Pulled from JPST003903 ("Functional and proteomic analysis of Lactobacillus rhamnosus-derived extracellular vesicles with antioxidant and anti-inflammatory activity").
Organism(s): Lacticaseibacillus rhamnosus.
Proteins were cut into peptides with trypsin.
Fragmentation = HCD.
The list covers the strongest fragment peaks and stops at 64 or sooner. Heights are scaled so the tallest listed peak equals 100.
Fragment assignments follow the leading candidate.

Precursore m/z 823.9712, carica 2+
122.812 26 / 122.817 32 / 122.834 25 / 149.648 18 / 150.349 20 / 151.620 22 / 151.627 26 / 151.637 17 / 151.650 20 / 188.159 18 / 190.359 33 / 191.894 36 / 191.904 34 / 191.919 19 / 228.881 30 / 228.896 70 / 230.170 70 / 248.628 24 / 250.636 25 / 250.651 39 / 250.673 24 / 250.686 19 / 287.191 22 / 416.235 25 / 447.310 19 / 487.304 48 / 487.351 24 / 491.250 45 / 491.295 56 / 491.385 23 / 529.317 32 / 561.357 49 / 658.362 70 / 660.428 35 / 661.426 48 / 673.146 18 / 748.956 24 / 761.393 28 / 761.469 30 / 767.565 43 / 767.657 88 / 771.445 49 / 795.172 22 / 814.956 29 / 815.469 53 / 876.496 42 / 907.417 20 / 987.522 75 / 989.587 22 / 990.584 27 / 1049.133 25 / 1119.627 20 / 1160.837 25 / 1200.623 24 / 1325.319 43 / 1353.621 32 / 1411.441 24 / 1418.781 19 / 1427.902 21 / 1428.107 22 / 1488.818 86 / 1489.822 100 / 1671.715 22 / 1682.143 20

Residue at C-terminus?
Alanine [A].

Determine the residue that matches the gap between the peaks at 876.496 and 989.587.
The step is 113.091; leucine or isoleucine (L/I) has residue mass 113.084 and matches it.

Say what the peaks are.
987.522 b7 | 658.362 b4 | 230.170 cleaved tag | 815.469 parent-NH3 2+ | 561.357 y3 | 771.445 b5 | 876.496 y6 | 660.428 y4 | 529.317 b3 | 814.956 parent-H2O 2+ | 990.584 y7 isotope | 416.235 b2 | 1200.623 b9 | 989.587 y7 | 287.191 b1 | 447.310 y2

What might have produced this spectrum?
{"[TMT6plex]-GELEITDVNK[TMT6plex]A": 0.99}

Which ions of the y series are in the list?
y2, y3, y4, y6 and y7.

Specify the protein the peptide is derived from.
Glucose-1-phosphate thymidylyltransferase (rmlA, Q58Z18), residues 193 to 203 (not unique: other genes encoding it, 2).

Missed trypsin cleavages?
Count: 1. Location: after K10.

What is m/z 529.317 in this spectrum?
m/z 529.317 corresponds to b3, i.e. the first 3 residues (GEL), charge 1+.